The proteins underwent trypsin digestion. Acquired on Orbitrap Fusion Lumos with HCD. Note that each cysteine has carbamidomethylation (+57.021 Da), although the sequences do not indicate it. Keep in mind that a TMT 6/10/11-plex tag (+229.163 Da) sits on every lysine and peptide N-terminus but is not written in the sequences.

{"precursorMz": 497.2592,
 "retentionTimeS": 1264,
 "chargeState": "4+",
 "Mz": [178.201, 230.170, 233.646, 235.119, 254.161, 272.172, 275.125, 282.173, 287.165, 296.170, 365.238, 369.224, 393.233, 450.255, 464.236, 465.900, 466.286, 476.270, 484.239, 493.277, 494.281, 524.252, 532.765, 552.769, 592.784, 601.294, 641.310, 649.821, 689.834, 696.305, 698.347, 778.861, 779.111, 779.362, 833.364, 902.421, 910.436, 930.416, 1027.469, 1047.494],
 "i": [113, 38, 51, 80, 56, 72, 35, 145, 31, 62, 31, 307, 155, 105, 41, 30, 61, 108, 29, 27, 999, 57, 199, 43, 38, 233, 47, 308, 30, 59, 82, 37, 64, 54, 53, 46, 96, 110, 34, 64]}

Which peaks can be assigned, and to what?
272.172 is y2; 369.224 is y3; 464.236 is y8^2; 532.765 is y9^2; 601.294 is y10^2; 649.821 is y11^2; 698.347 is y12^2; 465.900 is y12^3; 393.233 is b1; 494.281 is b2; 254.161 is y2-H2O; 910.436 is y8-NH3; 1047.494 is y9-NH3; 524.252 is y9-NH3^2; 592.784 is y10-NH3^2; 641.310 is y11-NH3^2; 689.834 is y12-NH3^2; 476.270 is b2-H2O; 365.238 is a1; 466.286 is a2; 235.119 is internal PH; 275.125 is internal HH; 230.170 is intact tag

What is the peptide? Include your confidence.
YTPPPHHSGREEPRP
Match probability: 99%

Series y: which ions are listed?
y2, y3, y8, y9, y10, y11 and y12.

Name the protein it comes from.
NADH dehydrogenase [ubiquinone] iron-sulfur protein 5 (Ndufs5, Q99LY9), residues 92 to 106.